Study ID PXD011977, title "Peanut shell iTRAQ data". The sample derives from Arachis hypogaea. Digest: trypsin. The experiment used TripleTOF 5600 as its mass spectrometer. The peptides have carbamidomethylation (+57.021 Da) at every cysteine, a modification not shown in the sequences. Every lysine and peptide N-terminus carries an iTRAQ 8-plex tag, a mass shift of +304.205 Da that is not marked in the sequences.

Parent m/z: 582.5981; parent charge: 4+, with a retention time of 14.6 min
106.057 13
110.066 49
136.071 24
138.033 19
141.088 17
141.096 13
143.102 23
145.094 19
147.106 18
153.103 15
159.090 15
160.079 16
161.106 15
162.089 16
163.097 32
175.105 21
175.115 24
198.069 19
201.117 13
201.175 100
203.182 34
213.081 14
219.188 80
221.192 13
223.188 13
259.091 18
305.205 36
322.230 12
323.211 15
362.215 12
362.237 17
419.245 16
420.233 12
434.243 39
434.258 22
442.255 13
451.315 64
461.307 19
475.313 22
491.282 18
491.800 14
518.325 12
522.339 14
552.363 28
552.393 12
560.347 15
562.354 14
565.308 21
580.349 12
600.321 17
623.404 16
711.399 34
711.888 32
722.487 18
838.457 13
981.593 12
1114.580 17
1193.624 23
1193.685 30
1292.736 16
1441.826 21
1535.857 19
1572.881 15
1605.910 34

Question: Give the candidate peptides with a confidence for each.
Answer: EKDPDVEIAVATK
Match probability: 99%

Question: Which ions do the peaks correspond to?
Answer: b1 at 434.26, y1 at 451.32, y7 2+ at 518.33, y2 at 552.36, y3 at 623.40, b7 2+ at 711.40, y4 at 722.49, b3 at 981.59, b5 at 1193.69, b6 at 1292.74, b9 at 1605.91

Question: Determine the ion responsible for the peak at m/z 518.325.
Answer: The signal at m/z 518.325 corresponds to y7 2+, namely the last 7 residues (EIAVATK), charge 2+.

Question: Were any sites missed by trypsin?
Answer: 1, after K2.

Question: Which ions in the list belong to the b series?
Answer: b1, b3, b5, b6, b7 and b9.